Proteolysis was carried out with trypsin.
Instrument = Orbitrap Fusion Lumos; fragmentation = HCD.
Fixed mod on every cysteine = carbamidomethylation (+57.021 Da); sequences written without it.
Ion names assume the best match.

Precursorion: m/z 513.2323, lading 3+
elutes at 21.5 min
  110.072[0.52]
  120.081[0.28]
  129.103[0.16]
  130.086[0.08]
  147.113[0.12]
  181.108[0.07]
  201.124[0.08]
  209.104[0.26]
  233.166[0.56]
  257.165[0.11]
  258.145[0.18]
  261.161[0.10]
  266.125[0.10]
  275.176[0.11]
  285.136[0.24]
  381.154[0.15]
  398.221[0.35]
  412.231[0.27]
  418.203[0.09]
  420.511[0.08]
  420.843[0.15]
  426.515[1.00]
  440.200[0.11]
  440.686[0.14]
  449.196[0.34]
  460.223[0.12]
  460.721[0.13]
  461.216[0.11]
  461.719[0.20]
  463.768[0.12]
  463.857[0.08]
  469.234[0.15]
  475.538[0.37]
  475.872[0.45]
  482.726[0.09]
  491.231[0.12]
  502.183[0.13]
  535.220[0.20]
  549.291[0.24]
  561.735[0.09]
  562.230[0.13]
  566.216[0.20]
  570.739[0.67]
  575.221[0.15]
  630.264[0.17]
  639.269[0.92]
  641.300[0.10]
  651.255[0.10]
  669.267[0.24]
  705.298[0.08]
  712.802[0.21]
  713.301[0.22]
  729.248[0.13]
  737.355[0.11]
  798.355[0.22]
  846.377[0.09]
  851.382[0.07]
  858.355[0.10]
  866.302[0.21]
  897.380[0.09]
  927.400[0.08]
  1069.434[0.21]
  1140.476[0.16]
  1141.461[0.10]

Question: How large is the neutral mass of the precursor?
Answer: 1536.675 Da. Working: subtract the proton mass 1.00728 from the m/z, then multiply by 3.

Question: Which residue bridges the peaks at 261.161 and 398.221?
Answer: The peaks are 137.060 apart, matching histidine (H) with residue mass 137.059.

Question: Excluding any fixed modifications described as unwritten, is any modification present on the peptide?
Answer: The answer is no.

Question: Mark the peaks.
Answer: 147.113 -> y1; 412.231 -> y3; 549.291 -> y4; 737.355 -> y6; 897.380 -> y7; 449.196 -> y7 2+; 1069.434 -> y9; 535.220 -> y9 2+; 1140.476 -> y10; 570.739 -> y10 2+; 639.269 -> y11 2+; 426.515 -> y11 3+; 712.802 -> y12 2+; 475.538 -> y12 3+; 261.161 -> b2; 398.221 -> b3; 641.300 -> b6; 858.355 -> b8; 129.103 -> y1-H2O; 130.086 -> y1-NH3; 258.145 -> y2-NH3; 440.686 -> y7-NH3 2+; 561.735 -> y10-H2O 2+; 562.230 -> y10-NH3 2+; 630.264 -> y11-H2O 2+; 233.166 -> a2; 181.108 -> internal HA-CO; 209.104 -> internal HA; 266.125 -> internal HQ; 285.136 -> internal FH; 381.154 -> internal HAGD; 110.072 -> imm. H; 120.081 -> imm. F; 475.872 -> y12 3+ isotope; 713.301 -> y12 2+ isotope

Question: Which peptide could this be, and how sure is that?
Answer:
#1 IFHAGDCGMHHQK (near certain)